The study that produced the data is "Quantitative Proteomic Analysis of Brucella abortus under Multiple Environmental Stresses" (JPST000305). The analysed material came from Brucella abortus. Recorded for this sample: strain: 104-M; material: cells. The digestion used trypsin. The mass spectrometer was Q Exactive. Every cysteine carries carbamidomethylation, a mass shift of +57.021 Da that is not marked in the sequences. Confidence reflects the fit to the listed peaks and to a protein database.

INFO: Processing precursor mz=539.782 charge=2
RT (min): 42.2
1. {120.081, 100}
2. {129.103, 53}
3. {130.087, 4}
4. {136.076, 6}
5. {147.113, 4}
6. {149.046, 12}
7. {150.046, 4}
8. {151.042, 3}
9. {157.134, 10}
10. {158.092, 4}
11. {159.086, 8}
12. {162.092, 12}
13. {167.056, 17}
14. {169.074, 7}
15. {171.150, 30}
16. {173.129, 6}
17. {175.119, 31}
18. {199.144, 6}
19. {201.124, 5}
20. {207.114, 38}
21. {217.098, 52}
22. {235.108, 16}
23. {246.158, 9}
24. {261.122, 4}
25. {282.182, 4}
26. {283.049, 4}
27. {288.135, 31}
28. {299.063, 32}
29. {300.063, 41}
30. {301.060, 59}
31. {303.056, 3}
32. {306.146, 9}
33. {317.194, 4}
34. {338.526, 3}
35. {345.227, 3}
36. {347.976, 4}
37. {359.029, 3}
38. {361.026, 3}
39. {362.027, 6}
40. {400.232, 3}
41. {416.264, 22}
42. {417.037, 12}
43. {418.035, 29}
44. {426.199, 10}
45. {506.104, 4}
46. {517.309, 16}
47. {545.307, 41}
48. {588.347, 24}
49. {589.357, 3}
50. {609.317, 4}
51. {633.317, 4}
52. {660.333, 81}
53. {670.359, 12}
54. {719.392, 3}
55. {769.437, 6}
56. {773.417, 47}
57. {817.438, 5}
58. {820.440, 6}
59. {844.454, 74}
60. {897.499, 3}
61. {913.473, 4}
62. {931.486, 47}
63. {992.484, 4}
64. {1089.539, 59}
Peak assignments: 175.119 -> y1, 246.158 -> y2, 345.227 -> y3, 416.264 -> y4, 545.307 -> y5, 660.333 -> y6, 773.417 -> y7, 844.454 -> y8, 931.486 -> y9, 235.108 -> b2, 306.146 -> b3, 158.092 -> y1-NH3, 913.473 -> y9-H2O, 217.098 -> b2-H2O, 288.135 -> b3-H2O, 207.114 -> a2, 120.081 -> imm. F
Best hit: FSALDEAVAR 99%
Chemical formula: C47H75N13O16; Calculated monoisotopic mass: 1077.5455 Da; Matched intensity: 52%; Bond coverage: 9 of 9; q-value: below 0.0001; From protein: Ribosomal RNA small subunit methyltransferase H (rsmH, Q57C70); Position in protein: 90-99; Organism: Brucella abortus